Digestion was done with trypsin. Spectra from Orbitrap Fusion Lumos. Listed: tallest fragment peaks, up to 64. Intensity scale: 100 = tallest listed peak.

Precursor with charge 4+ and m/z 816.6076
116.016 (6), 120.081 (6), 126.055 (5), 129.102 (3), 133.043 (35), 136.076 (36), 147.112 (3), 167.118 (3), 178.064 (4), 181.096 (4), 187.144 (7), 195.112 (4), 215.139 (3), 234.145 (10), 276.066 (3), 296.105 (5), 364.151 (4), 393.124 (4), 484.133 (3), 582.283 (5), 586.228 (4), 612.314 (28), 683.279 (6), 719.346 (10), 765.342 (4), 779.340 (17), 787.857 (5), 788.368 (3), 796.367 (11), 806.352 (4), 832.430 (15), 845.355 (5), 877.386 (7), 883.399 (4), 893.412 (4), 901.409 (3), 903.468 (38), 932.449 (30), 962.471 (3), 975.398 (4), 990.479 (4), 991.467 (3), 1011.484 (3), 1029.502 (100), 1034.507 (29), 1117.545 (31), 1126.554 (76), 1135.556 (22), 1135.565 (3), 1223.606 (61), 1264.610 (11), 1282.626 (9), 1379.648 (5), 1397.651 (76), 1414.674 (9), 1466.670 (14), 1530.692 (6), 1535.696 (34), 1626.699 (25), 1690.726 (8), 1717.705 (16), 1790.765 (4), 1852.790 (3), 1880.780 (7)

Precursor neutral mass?
The value is 3262.401 Da, the product of (m/z − 1.00728) and 4.

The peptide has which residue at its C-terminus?
That is lysine (K).

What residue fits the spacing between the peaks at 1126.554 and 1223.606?
That is a gap of 97.052, so it matches proline (P) (residue mass 97.053).

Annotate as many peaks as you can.
- y1, 147.11
- y2, 234.15
- y8, 932.45
- y9, 1029.50
- y10, 1126.55
- y11, 1223.61
- y11^2, 612.31
- b2, 215.14
- b5, 582.28
- b6, 719.35
- b7, 832.43
- b8, 903.47
- b9, 1034.51
- b10, 1135.56
- b11, 1282.63
- b12, 1397.65
- b13^2, 779.34
- b14, 1717.71
- b15, 1880.78
- y1-H2O, 129.10
- y9-H2O, 1011.48
- y13-NH3^2, 765.34
- y14-NH3^2, 845.36
- b10-H2O, 1117.55
- b11-H2O, 1264.61
- b12-H2O, 1379.65
- a2, 187.14
- a15, 1852.79
- internal PP-CO, 167.12
- internal PP, 195.11
- internal DC(+57.02), 276.07
- internal TFD, 364.15
- internal C(+57.02)C(+57.02)Y, 484.13
- internal PC(+57.02)QEA, 586.23
- internal PPC(+57.02)QEA, 683.28
- Imm-F, 120.08
- Imm-C(cam), 133.04
- Imm-Y, 136.08

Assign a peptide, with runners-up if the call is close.
TLTHEHLAMTFDC(+57.02)C(+57.02)YC(+57.02)PPPPC(+57.02)QEAISK (0.99)

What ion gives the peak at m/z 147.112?
The m/z 147.112 peak is y1, meaning the last residue (K), charge 1+.